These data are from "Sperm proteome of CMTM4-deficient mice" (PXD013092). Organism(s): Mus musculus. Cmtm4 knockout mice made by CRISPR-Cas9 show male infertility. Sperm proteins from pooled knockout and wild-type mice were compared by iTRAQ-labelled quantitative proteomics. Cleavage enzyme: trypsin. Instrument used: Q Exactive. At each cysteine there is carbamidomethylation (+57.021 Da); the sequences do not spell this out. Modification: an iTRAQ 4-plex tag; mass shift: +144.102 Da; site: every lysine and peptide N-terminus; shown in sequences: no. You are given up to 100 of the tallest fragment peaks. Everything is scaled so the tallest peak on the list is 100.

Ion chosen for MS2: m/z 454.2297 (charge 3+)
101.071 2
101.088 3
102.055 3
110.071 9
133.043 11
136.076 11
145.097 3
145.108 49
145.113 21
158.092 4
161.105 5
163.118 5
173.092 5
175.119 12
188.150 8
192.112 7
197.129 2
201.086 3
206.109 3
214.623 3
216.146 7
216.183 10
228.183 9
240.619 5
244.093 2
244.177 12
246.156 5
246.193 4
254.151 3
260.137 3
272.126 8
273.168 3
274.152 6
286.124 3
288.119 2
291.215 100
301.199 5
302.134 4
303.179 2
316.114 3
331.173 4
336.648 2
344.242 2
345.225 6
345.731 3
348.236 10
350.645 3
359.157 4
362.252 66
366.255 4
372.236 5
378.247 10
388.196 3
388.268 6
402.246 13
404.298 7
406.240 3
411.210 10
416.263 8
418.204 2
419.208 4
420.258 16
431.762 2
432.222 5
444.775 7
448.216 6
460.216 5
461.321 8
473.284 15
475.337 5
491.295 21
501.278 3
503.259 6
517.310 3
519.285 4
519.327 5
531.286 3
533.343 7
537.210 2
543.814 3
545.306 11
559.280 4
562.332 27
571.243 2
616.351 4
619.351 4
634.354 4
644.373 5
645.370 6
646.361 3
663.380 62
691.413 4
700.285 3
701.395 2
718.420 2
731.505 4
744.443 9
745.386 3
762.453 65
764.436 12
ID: EHCEQLEK
Confidence: high
Modified residues: only the fixed ones | Molecular formula: C51[13C]6H93N15[15N]2O19S | Monoisotopic mass: 1359.6696 Da | Mass error: -1.7 ppm | Intensity explained: 28% | Bonds covered: 7 of 7 | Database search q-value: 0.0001 | Source protein: Cytochrome b-c1 complex subunit 6, mitochondrial (Uqcrh, P99028) | Species: Mus musculus | Neutral mass: 1359.667 Da | Order not shown by the fragments: none
Assignments: imm Q = 101.071 | imm E = 102.055 | imm H = 110.071 | imm C(cam) = 133.043 | cleaved tag = 145.108 | b2++ = 206.109 | a1 = 246.156 | b1 = 274.152 | b3++ = 286.124 | y1 = 291.215 | b4++ = 350.645 | y2-H2O = 402.246 | b2 = 411.210 | y2 = 420.258 | y3 = 533.343 | b3 = 571.243 | y4-NH3 = 644.373 | b4 = 700.285